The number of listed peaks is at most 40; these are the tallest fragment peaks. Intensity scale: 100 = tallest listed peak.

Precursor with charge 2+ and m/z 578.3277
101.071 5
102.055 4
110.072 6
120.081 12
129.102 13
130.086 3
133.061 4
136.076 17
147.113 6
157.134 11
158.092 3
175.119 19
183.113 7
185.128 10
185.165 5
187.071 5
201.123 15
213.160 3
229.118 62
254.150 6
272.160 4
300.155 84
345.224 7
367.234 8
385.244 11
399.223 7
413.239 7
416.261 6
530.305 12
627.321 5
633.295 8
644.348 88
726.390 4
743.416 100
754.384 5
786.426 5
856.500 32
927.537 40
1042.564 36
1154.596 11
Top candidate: IDALVNNAGLR [low] or IDALVNNAGIR [low]
Measured neutral mass: 1154.641 Da
Identified fragments, taking the likeliest candidate: 157.134 (AL-CO internal), 158.092 (y1-NH3), 175.119 (y1), 185.128 (AL internal), 185.165 (LV-CO internal), 187.071 (DA internal), 201.123 (a2), 213.160 (LV internal), 229.118 (b2), 272.160 (a3), 300.155 (b3), 345.224 (y3), 385.244 (a4), 399.223 (DALV internal), 413.239 (b4), 416.261 (y4), 530.305 (y5), 627.321 (y6-NH3), 644.348 (y6), 726.390 (y7-NH3), 743.416 (y7), 856.500 (y8), 927.537 (y9), 1042.564 (y10)

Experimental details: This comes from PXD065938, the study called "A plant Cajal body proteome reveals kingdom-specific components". Taxon: Nicotiana benthamiana. Sample details: material: leaf; extract: streptavidin-enriched biotinylated proteins; treatment: biotin labelling; method: Q Exactive HF, top7; pooled peak list. Proteins were subjected to digestion with trypsin. Processing: isotope clusters collapsed and converted to charge 1; other peaks left as measured.